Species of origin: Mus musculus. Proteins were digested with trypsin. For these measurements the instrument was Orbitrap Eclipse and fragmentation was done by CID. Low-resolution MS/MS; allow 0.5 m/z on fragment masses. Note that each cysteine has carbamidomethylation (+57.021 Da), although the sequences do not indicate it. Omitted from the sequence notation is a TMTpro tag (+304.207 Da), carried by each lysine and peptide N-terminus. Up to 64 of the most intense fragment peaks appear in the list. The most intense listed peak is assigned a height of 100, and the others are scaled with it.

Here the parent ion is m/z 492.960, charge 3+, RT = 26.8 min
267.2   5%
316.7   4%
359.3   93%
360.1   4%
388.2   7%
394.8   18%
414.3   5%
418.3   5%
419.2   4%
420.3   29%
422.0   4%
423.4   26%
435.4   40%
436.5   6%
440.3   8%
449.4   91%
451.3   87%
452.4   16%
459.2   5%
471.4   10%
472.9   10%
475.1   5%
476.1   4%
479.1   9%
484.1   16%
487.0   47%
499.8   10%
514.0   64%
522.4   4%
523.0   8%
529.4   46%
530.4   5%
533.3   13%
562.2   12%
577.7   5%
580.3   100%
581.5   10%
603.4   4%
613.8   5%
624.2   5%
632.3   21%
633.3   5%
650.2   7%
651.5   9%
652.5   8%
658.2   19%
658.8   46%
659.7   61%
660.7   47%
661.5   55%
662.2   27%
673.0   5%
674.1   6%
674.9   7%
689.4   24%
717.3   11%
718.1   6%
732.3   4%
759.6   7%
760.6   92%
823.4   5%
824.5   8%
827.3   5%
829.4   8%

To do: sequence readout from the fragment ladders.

The neutral mass calculated from the precursor m/z 492.960 and charge 3+ is 1475.858 Da.

From a start of water plus a proton (19.018), the y ions read from the C-terminal end:
y1 451.3: +432.3 = K(+304.21)
y2 580.3: +129.0 = E
y3 717.3: +137.0 = H
From the last y ion to the intact peptide (MH+): 759.6 = a gap that this step does not resolve

b ions: N-terminus first, starting mass one proton (1.007):
b1 420.3: +419.3 = D with the terminal +304.21
b2 533.3: +113.0 = L/I
b3 632.3: +99.0 = V
b4 689.4: +57.1 = G
b5 760.6: +71.2 = A
From the end of the b ladder to the whole peptide (MH+, less water): 698.3 = a gap that this step does not resolve

It matches DIVGAHEK, which is 1475.859 Da by calculation. The steps do not tell L from I, so the letters chosen there are not shown by the ladders.

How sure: very strong, 99%
Matched peaks:
y1 451.3
y2 580.3
y3 717.3
y3 2+ 359.3
y4 2+ 394.8
y5 2+ 423.4
y6 2+ 472.9
y7 2+ 529.4
b1 420.3
b2 533.3
b3 632.3
b4 689.4
b5 760.6
b6 2+ 449.4
b7 2+ 514.0
parent-H2O 3+ 487.0
y1 isotope 452.4
y2 isotope 581.5
b3 isotope 633.3
y3 isotope 718.1